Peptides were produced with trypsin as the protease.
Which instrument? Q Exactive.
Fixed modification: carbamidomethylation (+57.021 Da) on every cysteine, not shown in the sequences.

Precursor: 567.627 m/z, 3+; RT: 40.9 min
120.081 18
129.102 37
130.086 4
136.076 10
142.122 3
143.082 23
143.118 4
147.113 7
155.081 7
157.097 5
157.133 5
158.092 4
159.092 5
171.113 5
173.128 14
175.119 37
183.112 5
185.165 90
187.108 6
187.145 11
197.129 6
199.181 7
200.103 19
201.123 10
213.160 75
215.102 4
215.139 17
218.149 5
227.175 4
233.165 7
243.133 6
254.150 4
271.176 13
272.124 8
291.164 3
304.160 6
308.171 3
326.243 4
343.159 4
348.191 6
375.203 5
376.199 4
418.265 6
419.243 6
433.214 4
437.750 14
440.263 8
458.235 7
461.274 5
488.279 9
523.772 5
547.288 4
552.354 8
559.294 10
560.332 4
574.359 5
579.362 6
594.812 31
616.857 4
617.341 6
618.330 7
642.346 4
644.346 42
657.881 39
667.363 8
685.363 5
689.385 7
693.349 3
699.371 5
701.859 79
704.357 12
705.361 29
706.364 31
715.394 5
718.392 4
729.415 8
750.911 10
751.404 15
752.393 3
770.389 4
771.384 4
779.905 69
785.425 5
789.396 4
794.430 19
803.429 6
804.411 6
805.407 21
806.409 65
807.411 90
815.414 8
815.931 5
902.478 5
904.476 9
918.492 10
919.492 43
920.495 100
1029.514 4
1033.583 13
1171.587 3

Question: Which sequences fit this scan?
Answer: AAGVDVAAGDRAVELMR (almost certain)

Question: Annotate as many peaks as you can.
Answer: {"175.119": "y1", "419.243": "y3", "718.392": "y6", "437.750": "y7²⁺", "523.772": "y9²⁺", "559.294": "y10²⁺", "594.812": "y11²⁺", "644.346": "y12²⁺", "701.859": "y13²⁺", "779.905": "y15²⁺", "143.082": "b2", "200.103": "b3", "158.092": "y1-NH3", "1029.514": "y9-NH3", "1171.587": "y11-NH3", "693.349": "y13-NH3²⁺", "771.384": "y15-NH3²⁺", "272.124": "internal GVD", "343.159": "internal AGVD"}

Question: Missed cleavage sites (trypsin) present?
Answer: 1, C-terminal to R11.

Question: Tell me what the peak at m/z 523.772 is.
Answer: The m/z 523.772 peak is y9²⁺, meaning the last 9 residues (GDRAVELMR), charge 2+.

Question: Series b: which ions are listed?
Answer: b2 and b3.

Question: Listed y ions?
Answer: y1, y3, y6, y7, y9, y10, y11, y12, y13 and y15.